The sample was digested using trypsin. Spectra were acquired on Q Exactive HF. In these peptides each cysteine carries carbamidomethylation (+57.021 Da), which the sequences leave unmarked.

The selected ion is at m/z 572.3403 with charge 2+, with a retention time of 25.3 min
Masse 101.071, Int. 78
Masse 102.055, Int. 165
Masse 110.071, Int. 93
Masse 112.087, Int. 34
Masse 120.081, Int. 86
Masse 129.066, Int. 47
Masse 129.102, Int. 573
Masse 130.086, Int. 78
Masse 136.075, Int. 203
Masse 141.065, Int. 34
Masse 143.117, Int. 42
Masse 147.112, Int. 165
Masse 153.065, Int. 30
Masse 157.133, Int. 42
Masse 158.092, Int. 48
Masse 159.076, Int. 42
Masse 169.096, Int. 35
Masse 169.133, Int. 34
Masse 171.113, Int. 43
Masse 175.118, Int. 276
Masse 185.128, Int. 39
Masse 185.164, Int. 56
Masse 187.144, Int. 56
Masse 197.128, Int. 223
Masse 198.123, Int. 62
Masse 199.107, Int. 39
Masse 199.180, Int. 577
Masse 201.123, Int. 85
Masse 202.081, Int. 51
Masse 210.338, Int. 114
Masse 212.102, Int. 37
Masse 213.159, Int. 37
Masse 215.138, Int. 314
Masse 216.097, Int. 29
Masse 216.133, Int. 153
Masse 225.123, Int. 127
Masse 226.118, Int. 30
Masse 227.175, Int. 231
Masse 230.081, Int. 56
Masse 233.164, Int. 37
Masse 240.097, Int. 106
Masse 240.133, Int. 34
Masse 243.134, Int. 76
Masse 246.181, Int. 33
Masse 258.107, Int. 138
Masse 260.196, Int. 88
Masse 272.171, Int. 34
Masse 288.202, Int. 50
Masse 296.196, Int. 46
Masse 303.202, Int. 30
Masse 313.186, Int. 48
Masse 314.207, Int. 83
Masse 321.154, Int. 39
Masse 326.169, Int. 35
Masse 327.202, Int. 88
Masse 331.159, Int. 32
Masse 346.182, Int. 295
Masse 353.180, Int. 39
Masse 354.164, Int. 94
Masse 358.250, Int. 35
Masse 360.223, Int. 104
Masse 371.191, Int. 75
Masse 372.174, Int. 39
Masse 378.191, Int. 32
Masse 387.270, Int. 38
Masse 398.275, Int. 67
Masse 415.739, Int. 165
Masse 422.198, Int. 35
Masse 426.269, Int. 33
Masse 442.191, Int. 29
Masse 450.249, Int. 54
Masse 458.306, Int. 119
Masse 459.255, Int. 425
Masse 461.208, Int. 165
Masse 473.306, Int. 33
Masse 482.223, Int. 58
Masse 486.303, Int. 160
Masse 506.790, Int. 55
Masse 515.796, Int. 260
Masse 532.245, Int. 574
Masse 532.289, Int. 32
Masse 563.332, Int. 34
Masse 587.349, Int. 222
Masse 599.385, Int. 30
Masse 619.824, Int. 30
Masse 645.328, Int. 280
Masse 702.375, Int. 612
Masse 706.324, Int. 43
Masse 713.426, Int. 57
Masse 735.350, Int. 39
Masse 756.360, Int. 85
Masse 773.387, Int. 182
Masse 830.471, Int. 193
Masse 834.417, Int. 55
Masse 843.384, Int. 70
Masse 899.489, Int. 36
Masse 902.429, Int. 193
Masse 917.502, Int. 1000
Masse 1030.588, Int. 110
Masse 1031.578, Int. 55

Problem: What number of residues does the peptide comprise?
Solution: Number of residues: 10.

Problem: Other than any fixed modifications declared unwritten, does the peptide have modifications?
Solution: No modification to report.

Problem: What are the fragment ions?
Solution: {"y1": 175.118, "y2": 288.202, "y3": 387.270, "y4": 458.306, "y5": 587.349, "y6": 702.375, "y7": 830.471, "y7 2+": 415.739, "y8": 917.502, "y8 2+": 459.255, "y9": 1030.588, "y9 2+": 515.796, "b2": 227.175, "b3": 314.207, "y1-NH3": 158.092, "y8-H2O": 899.489, "y8-H2O 2+": 450.249, "y9-H2O 2+": 506.790, "b3-H2O": 296.196, "a2": 199.180, "precursor-H2O 2+": 563.332, "int. SKD": 331.159, "immonium E": 102.055, "immonium R-NH3": 112.087}

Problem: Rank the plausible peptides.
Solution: ILSKDEAVLR [almost certain, 99%]

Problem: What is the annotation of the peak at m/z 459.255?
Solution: m/z 459.255: y8 2+, the last 8 residues (SKDEAVLR), charge 2+.